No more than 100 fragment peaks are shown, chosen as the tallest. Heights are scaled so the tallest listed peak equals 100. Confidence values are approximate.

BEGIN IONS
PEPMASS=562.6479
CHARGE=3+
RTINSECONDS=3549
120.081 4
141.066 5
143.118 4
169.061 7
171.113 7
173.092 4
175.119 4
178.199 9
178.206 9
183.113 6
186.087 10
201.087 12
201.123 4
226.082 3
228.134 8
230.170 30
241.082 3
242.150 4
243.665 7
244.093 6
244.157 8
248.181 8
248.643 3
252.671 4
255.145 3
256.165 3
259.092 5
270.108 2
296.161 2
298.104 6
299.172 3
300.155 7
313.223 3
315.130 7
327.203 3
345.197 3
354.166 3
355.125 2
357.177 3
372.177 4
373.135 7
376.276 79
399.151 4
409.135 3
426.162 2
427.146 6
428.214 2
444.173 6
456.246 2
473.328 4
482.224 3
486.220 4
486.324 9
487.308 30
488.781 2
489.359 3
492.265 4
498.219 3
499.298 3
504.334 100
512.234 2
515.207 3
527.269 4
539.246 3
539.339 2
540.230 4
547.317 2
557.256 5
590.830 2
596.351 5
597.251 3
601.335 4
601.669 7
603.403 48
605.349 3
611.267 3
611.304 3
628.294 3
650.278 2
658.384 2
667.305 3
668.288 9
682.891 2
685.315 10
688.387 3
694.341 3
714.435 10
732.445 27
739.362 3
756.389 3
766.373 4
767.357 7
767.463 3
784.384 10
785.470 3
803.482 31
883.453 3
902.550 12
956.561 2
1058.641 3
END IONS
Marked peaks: 376.28 y1+ +K[+229.1629]; 504.33 y2+ +Q; 252.67 y2++; 603.40 y3+ +V; 732.45 y4+ +E; 803.48 y5+ +A; 902.55 y6+ +V; 1058.64 y8+ +GV; 186.09 b2+ +AN; 315.13 b3+ +E; 444.17 b4+ +E; 557.26 b5+ +L; 628.29 b6+ +A; 685.32 b7+ +G; 784.38 b8+ +V; 883.45 b9+ +V; 486.32 y2-H2O+; 487.31 y2-NH3+; 244.16 y2-NH3++; 714.44 y4-H2O+; 785.47 y5-H2O+; 169.06 b2-NH3+; 298.10 b3-NH3+; 426.16 b4-H2O+; 427.15 b4-NH3+; 539.25 b5-H2O+; 540.23 b5-NH3+; 611.27 b6-NH3+; 667.31 b7-H2O+; 668.29 b7-NH3+; 766.37 b8-H2O+; 767.36 b8-NH3+; 756.39 a8+; 143.12 internal-VA-CO; 171.11 internal-VA; 173.09 internal-AE-CO; 201.09 internal-AE; 226.08 internal-NE-H2O; 228.13 internal-VQ; 241.08 internal-EE-H2O; 242.15 internal-LAG; 244.09 internal-NE; 256.17 internal-GVV; 259.09 internal-EE; 300.16 internal-VAE; 327.20 internal-AGVV; 354.17 internal-EEL-H2O; 355.13 internal-NEE-H2O; 357.18 internal-EVQ; 372.18 internal-EEL; 373.14 internal-NEE; 428.21 internal-AEVQ; 486.22 internal-NEEL; 230.17 whole tag
Call: ANEELAGVVAEVQK[+229.1629]
Assignment confidence: firm
Also possible: none found
Formula: C70[13C]4H125N18[15N]O25 | Explained intensity: 78% | Bonds covered: 12 of 13 | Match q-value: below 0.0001 | From protein: Arginase-1 (Arg1, Q61176) | Position in protein: 76-89 | Organism: Mus musculus | Order not shown by the fragments: A1-N2

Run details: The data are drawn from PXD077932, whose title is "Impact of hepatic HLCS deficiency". Taxon: Mus musculus. Sample details: run type: fraction series; material: liver; genotype: Hlcs floxed; time: 24 h fasted; tmt mix: eGFP-injected control and iCre-injected Hlcs liver knockout; fraction: 12. Digested with trypsin. Instrument and fragmentation method: Orbitrap Fusion Lumos, HCD.